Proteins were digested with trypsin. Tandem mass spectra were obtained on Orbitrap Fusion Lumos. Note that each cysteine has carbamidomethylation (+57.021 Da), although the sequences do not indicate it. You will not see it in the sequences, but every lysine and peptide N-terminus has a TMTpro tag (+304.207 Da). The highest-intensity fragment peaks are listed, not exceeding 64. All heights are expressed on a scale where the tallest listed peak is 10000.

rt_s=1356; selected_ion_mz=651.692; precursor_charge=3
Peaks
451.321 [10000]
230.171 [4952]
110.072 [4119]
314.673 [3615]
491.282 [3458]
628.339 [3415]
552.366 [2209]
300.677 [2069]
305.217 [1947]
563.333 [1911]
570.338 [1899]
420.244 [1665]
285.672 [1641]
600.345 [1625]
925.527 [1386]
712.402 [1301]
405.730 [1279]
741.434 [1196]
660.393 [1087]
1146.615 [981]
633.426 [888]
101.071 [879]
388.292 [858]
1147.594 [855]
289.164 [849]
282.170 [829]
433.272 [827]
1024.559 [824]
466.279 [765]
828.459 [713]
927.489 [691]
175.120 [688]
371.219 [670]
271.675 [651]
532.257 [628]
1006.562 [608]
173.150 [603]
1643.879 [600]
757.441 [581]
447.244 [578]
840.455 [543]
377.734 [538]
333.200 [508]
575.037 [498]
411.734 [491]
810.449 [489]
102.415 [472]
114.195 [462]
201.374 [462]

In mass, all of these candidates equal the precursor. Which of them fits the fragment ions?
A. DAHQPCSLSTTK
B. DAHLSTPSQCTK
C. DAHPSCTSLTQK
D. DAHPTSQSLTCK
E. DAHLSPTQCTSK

It is B, DAHLSTPSQCTK. The b and y ion matches total 6 for A, 13 for B, 5 for C, 6 for D and 9 for E.

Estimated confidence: 90%
Annotation: 101.071 immonium Q, 110.072 immonium H, 305.217 intact tag, 314.673 b3^2+, 371.219 b4^2+, 405.730 b5-H2O^2+, 411.734 y4-H2O^2+, 420.244 b1, 451.321 y1, 491.282 b2, 552.366 y2, 600.345 a3, 628.339 b3, 712.402 y3, 741.434 b4, 810.449 b5-H2O, 828.459 b5, 840.455 y4, 927.489 y5, 1024.559 y6
Likely interfering peptide: AGHLAGSEPAPPPPPPR, 3+, precursor 651.36. Ions: 175.120 y1, 433.272 b2, 466.279 y4, 563.333 y5, 570.338 b3, 757.441 y7, 925.527 y9